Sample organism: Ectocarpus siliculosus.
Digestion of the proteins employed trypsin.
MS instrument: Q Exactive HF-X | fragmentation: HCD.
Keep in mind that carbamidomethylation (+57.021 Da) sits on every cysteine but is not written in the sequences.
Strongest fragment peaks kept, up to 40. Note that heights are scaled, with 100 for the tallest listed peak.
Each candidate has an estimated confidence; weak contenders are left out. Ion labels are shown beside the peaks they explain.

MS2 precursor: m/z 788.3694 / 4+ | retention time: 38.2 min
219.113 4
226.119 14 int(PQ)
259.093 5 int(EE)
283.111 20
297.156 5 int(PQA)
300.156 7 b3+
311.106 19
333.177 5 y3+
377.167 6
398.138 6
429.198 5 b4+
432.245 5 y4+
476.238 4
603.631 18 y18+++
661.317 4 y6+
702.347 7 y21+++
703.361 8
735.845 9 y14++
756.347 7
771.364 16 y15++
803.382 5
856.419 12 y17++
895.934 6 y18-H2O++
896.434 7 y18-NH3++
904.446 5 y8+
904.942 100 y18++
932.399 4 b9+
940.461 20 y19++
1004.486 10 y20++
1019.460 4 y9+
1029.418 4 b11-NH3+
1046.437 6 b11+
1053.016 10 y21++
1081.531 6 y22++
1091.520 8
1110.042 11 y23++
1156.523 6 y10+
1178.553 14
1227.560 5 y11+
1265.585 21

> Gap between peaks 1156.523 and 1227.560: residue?
Observed difference: 71.037. Matching residue: alanine (A). Residue mass: 71.037.

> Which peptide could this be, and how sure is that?
AVEESSSNQGGPQAPGIAGSVAHDKDNDVEGK
Est. probability: 99%